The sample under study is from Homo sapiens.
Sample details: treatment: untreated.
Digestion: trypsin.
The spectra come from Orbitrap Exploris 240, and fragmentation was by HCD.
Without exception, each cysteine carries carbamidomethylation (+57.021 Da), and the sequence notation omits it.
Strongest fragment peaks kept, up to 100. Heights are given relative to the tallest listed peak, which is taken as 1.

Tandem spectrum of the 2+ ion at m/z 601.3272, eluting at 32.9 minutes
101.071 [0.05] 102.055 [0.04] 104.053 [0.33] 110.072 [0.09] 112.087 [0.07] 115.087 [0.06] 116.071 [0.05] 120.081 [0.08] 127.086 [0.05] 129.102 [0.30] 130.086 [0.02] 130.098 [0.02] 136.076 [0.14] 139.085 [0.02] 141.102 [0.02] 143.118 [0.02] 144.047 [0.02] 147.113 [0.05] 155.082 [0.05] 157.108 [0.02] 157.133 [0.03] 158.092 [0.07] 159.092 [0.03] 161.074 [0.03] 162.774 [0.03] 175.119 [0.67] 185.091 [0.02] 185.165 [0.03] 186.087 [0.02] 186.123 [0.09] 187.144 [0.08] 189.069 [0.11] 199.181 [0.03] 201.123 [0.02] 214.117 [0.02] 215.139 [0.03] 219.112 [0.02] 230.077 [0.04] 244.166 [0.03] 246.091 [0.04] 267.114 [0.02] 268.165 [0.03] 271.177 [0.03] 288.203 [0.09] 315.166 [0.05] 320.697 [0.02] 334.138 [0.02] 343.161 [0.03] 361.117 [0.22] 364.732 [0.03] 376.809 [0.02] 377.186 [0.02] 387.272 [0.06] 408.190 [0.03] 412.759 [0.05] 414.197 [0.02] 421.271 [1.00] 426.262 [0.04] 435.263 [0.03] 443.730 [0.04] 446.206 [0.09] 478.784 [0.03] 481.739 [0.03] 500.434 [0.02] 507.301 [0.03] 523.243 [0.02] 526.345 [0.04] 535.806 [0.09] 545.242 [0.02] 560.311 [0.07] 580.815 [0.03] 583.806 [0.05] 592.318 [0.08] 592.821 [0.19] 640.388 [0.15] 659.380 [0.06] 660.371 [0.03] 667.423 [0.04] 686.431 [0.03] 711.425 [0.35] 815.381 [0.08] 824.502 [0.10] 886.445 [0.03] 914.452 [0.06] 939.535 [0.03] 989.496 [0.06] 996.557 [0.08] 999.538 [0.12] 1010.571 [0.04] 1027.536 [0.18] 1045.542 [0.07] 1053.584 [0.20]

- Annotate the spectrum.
  175.12 is y1 +R | 288.20 is y2 +L | 387.27 is y3 +V | 364.73 is y6++ +ANR | 421.27 is y7++ +I | 478.78 is y8++ +D | 507.30 is y9++ +G | 535.81 is y10++ +G | 189.07 is b2 +MG | 246.09 is b3 +G | 361.12 is b4 +D | 545.24 is b6 +IA | 815.38 is b8 +NR | 408.19 is b8++ | 914.45 is b9 +V | 1027.54 is b10 +L | 157.11 is y1-H2O | 158.09 is y1-NH3 | 271.18 is y2-NH3 | 526.35 is y4-NH3 | 640.39 is y5-NH3 | 320.70 is y5-NH3++ | 711.43 is y6-NH3 | 824.50 is y7-NH3 | 412.76 is y7-NH3++ | 939.54 is y8-NH3 | 996.56 is y9-NH3 | 1053.58 is y10-NH3 | 161.07 is a2 | 999.54 is a10 | 592.32 is p-H2O++ | 186.09 is internal AN | 230.08 is internal GGD | 343.16 is internal GGDI | 414.20 is internal DIAN | 104.05 is imm(M) | 112.09 is imm(R-NH3)

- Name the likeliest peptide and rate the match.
  1. MGGDIANRVLR	very strong